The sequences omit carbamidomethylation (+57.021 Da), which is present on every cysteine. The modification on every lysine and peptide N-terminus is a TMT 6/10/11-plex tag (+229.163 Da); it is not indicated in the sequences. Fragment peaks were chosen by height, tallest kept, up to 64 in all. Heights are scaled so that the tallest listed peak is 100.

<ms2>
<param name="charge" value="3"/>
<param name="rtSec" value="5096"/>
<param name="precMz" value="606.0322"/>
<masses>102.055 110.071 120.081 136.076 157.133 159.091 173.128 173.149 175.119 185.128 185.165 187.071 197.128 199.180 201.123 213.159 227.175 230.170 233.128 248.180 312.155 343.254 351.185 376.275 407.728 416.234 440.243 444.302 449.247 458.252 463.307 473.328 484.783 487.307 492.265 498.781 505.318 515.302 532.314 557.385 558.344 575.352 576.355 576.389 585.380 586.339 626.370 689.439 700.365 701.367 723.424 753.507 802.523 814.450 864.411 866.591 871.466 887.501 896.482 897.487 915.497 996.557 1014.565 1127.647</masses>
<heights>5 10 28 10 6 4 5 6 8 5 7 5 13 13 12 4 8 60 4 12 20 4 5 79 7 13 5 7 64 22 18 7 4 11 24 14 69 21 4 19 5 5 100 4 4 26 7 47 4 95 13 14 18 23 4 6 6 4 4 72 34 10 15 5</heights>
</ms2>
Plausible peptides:
1. GEVADLTVLLAEK (prob. 0.99)
Molecular formula: C76[13C]8H144N16[15N]2O25; Precursor error: -0.6 ppm; Share of listed intensity explained: 67%; Backbone bonds with an ion: 11 of 12; Precursor neutral mass: 1815.075 Da
Interpreted peaks:
102.055 → E immonium
157.133 → internal LA-CO
173.128 → internal TV-CO
185.128 → internal LA
185.165 → internal VL-CO
187.071 → internal AD
199.180 → internal LL-CO
201.123 → internal TV
213.159 → internal VL
227.175 → internal LL
230.170 → intact tag
376.275 → y1
416.234 → b2
487.307 → a3
505.318 → y2
515.302 → b3
558.344 → y3-H2O
576.355 → y3
586.339 → b4
689.439 → y4
701.367 → b5
802.523 → y5
814.450 → b6
887.501 → a7
897.487 → b7-H2O
915.497 → b7
996.557 → b8-H2O
1014.565 → b8
1127.647 → b9

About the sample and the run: The digestion used trypsin. Setup: Q Exactive, HCD.